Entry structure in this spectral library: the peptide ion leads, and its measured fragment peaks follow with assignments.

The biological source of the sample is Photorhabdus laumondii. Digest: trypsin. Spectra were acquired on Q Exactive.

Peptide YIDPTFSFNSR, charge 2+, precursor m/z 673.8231
101.072 16
102.056 16
104.053 24
110.072 29
115.087 23
120.081 76 imm F
129.103 36
130.087 17
133.061 23
136.076 944 imm Y
147.044 17
147.113 31
171.113 63 int PT-CO
173.129 21
175.119 50 y1
181.097 28 int PT-H2O
185.092 60 int DP-CO
185.128 19
187.090 22
189.086 12
199.108 66 int PT
201.123 27 int ID-CO
213.087 45 int DP
215.139 15
219.149 14
221.129 27
229.119 25 int ID
235.144 19
237.088 18
249.160 999 a2
251.068 13
262.151 21 y2
277.155 216 b2
296.124 54 int DPT-H2O
314.135 61 int DPT
328.165 23
359.168 12 y3-NH3
376.194 33 y3
392.182 166 b3
399.184 14
420.704 73 y7-H2O++
433.211 13 int PTFS
443.191 20
469.231 15 y8-H2O++
478.236 212 y8++
523.263 72 y4
526.746 15 y9-H2O++
535.748 23 y9++
609.274 13
610.295 263 y5
757.363 256 y6
840.398 18 y7-H2O
858.410 192 y7
868.396 27
911.446 12
937.452 47 y8-H2O
955.464 961 y8
1052.474 21 y9-H2O
1053.469 28 y9-NH3
1062.552 16
1070.491 496 y9
1081.637 14
1083.608 20
1183.570 23 y10
ID confidence: 0.99

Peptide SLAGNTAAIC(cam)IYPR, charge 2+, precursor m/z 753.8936
120.081 132
129.103 84
147.113 72
169.134 97
173.129 999 a2
175.119 108 y1
186.124 70
201.124 799 b2
216.098 99 int NT
217.137 256
243.110 113 int AGN
245.132 133
254.150 54 b3-H2O
255.146 62 y2-NH3
260.197 119
272.173 376 y2
273.120 70 int GNT
298.177 82
311.140 111
326.142 62
329.182 60 b4
344.157 88 int AGNT
359.175 95
373.282 93
382.177 398
397.179 73
435.236 379 y3
444.319 102
458.245 61 int AIC(cam)I
467.267 102
469.202 62
495.262 235
509.238 67
526.261 57 b6-H2O
527.247 54 b6-NH3
542.247 74
544.272 69 b6
548.319 137 y4
580.271 60
597.300 57 b7-H2O
608.346 55
641.317 59
645.327 97
669.324 71 b8-NH3
708.351 612 y5
720.853 92
821.435 539 y6
845.886 79
870.428 74
871.465 198
892.472 916 y7
902.432 83
904.398 71
963.509 842 y8
986.488 56
992.473 95
1064.558 466 y9
1091.544 65
1161.576 59 y10-NH3
1178.599 205 y10
1218.604 100
1235.622 468
1289.636 98 y12-NH3
1306.661 282 y12
ID confidence: 0.99